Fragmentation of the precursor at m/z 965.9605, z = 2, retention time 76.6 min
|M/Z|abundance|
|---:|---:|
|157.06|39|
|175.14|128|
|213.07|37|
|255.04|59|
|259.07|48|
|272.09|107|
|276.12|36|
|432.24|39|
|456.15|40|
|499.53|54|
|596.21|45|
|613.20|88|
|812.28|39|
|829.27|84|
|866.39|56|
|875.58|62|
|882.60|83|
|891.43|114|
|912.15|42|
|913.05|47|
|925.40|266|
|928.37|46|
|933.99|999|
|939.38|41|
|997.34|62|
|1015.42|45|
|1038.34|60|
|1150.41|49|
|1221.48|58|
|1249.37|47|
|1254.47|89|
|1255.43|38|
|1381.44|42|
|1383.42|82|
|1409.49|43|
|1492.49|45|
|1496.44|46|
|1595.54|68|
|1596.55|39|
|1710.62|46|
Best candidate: RDVIESEVSYAC(+57.02)M(+15.99)VTR - 99%
Formula: C79H131N23O29S2; Error: +7.2 ppm; Backbone bonds with an ion: 9 of 15; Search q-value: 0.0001; Observed mass: 1929.906 Da
Ion assignments: 175.14 -> y1, 276.12 -> y2, 272.09 -> b2, 613.20 -> b5, 829.27 -> b7, 928.37 -> b8, 1015.42 -> b9, 1249.37 -> b11, 1409.49 -> b12, 157.06 -> y1-H2O, 259.07 -> y2-NH3, 255.04 -> b2-NH3, 596.21 -> b5-NH3, 812.28 -> b7-NH3, 997.34 -> b9-H2O, 456.15 -> a4, 1150.41 -> a10, 1221.48 -> a11

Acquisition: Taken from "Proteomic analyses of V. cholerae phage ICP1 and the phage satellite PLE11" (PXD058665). The study's record names Vibrio cholerae O1 biovar El Tor str. N16961 and Vibrio phage ICP1_2006_E. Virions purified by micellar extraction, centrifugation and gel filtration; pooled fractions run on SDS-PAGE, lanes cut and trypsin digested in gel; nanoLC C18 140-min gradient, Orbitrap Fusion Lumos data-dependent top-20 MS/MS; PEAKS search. Conditions of this sample: strain: ICP1_2006_Dha_E deltaCRISPR deltacas2-3; material: purified ICP1 virions; genotype: PLE-negative host; treatment: infection with ICP1_2006_Dha_E deltaCRISPR deltacas2-3 at MOI 2.5. Protease: trypsin. Setup: Orbitrap Fusion Lumos, HCD. Fragment tolerance: 0.5 m/z.